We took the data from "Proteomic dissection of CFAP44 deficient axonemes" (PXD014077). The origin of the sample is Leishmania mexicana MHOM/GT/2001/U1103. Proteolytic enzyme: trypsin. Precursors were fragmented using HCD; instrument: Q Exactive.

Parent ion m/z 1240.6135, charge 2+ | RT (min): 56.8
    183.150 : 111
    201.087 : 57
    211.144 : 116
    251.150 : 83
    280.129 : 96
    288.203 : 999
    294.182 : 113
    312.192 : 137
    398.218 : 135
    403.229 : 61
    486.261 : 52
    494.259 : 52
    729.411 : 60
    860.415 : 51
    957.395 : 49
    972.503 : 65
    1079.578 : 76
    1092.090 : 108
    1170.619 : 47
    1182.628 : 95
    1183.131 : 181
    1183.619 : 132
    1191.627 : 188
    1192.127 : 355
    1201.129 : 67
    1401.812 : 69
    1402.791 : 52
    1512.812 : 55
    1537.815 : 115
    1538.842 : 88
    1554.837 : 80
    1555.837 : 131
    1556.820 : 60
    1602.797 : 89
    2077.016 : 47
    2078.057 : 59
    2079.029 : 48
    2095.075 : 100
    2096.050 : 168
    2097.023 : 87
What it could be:
* EAPLTSGATPSSIVVLGC[+57.0215]RT[+79.9663]DLR: low, 45%
* EAPLTSGAT[+79.9663]PSSIVVLGC[+57.0215]RTDLR: very low, 15%
* EAPLTS[+79.9663]GATPSSIVVLGC[+57.0215]RTDLR: very low, 10%
* EAPLT[+79.9663]SGATPSSIVVLGC[+57.0215]RTDLR: very low, 5%
The site of the modification is ambiguous.
Peak identities (top candidate): 183.150 -> internal PL-CO, 201.087 -> b2, 211.144 -> internal PL, 280.129 -> b3-H2O, 288.203 -> y2, 294.182 -> internal PLT-H2O, 312.192 -> internal PLT, 403.229 -> y3, 486.261 -> y4-H3PO4, 494.259 -> b5-H2O, 729.411 -> y13-H3PO4++, 957.395 -> y7, 972.503 -> y8-H3PO4, 1170.619 -> y10-H3PO4, 1191.627 -> parent-H3PO4++, 1192.127 -> parent-H3PO4++ 13C, 1554.837 -> y14-H3PO4, 1555.837 -> y14-H3PO4 13C, 2095.075 -> b21-H3PO4